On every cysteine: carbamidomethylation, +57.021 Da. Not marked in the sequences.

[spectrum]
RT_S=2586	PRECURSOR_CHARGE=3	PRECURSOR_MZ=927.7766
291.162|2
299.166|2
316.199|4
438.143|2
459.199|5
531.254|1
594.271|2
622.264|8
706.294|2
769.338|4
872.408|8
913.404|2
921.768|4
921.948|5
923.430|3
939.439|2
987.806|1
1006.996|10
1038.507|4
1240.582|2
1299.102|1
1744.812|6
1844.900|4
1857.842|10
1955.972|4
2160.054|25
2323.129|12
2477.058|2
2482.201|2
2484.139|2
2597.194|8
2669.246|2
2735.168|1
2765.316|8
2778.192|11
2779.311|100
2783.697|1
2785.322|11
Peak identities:
ion	m/z
y3 +GSK	291.16
y7	706.29
y16 2+	872.41
y17 2+ +V	921.95
y18 +I	1955.97
y19 2+ +G	1007.00
y20 +F	2160.05
y21 +Y	2323.13
y23 +NC	2597.19
y23 2+	1299.10
b3 +LAN	299.17
b4 +C	459.20
b5 +Y	622.26
b6 +F	769.34
b8 +GI	939.44
b9 +V	1038.51
a5	594.27
precursor-H2O 3+	921.77
internal NCY	438.14
Putative peptide: LANCYFGIVPNVVRDELDQN[Deamidated]GDGSK (prob. 75%) or LANCYFGIVPNVVRDELDQ[Deamidated]NGDGSK (prob. 10%) or none of these (prob. 15%)
The fragments leave the site open.
Protein match: Glycosyltransferase (CCNA_00466, A0A0H3C5G9)
Location: 195-219
Taxon: Caulobacter vibrioides

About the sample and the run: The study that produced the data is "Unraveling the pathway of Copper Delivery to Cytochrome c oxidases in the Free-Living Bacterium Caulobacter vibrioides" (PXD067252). Taxon: Caulobacter vibrioides NA1000. Sample conditions: strain: NA1000; material: whole cells. Proteolysis was carried out with trypsin. The measurements were made on timsTOF Pro.